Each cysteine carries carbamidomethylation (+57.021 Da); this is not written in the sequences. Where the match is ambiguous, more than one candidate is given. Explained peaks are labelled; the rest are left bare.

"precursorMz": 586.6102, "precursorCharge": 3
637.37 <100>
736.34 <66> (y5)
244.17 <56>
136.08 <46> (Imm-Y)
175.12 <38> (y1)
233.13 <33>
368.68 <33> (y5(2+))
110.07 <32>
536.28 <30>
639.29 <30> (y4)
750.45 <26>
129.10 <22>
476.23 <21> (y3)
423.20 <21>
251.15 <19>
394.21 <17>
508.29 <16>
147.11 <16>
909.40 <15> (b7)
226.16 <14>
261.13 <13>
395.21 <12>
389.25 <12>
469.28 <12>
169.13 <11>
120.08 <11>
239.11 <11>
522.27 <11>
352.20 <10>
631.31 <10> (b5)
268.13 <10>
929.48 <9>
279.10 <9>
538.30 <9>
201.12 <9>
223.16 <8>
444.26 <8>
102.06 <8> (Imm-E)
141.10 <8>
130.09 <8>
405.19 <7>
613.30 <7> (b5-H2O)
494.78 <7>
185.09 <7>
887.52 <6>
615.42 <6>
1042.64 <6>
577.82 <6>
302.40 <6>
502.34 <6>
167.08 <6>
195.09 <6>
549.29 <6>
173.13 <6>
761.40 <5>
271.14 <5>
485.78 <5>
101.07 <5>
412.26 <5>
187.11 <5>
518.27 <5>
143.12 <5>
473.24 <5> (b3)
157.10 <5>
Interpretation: K[GG]TEGTYDLPYWDR
Match confidence: very strong
Alternatives: none
Elemental formula: C79H112N20O26
Intensity explained: 28%
Protein's organism: Homo sapiens
Order not shown by the fragments: K1-E3, G4-T5, Y6-D7, W11-D12

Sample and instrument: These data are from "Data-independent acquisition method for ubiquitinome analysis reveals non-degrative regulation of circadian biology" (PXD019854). The sample comes from Homo sapiens. Sample details: strain: U2OS; material: cells; treatment: MG132 (proteasome inhibitor); dose: 10 µM; time: 4 h; medium: DMEM with 10% fetal bovine serum; extract: diGly (K-ε-GG) antibody enrichment; fraction: pool P1. The proteins underwent trypsin digestion. Instrument and fragmentation method: Q Exactive, HCD.